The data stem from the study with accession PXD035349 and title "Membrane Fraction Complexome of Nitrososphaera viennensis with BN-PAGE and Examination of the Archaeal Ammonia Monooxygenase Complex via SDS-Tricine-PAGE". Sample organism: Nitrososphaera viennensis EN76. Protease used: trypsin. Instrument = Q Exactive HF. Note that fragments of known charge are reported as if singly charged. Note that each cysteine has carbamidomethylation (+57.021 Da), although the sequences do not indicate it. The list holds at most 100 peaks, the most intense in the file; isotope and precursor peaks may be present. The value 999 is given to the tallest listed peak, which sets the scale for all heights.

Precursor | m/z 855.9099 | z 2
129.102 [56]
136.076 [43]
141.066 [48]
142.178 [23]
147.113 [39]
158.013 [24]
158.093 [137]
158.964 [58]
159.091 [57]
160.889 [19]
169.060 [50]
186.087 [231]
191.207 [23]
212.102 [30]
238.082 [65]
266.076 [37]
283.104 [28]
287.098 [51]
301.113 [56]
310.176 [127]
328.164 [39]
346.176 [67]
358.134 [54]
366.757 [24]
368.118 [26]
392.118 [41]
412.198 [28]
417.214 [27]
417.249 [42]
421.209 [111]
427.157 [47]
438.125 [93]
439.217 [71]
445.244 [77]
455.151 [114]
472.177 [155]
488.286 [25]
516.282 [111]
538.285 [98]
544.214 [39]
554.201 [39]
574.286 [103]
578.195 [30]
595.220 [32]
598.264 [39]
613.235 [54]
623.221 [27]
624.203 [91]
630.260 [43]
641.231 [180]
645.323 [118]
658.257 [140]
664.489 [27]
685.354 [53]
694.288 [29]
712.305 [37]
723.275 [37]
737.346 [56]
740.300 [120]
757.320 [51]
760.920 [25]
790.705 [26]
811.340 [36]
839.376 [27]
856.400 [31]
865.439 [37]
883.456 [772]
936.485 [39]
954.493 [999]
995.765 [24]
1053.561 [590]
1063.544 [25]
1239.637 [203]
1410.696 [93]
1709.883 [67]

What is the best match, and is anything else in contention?
NADGNWVAPTFVEYK (very high, 99%)

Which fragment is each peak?
147.113 y1; 310.176 y2; 439.217 y3; 538.285 y4; 685.354 y5; 883.456 y7; 954.493 y8; 1053.561 y9; 1239.637 y10; 1410.696 y12; 186.087 b2; 301.113 b3; 358.134 b4; 472.177 b5; 658.257 b6; 757.320 b7; 129.102 y1-H2O; 421.209 y3-H2O; 865.439 y7-H2O; 936.485 y8-H2O; 169.060 b2-NH3; 283.104 b3-H2O; 455.151 b5-NH3; 641.231 b6-NH3; 740.300 b7-NH3; 811.340 b8-NH3; 158.093 a2; 630.260 a6; 287.098 int. DGN; 328.164 int. PTF-H2O; 346.176 int. PTF; 417.214 int. APTF; 445.244 int. PTFV; 574.286 int. PTFVE; 737.346 int. PTFVEY; 136.076 immonium Y; 159.091 immonium W

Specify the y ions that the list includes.
y1, y2, y3, y4, y5, y7, y8, y9, y10 and y12.

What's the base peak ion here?
Ion y8 is the peak at m/z 954.493: the last 8 residues (APTFVEYK), charge 1+.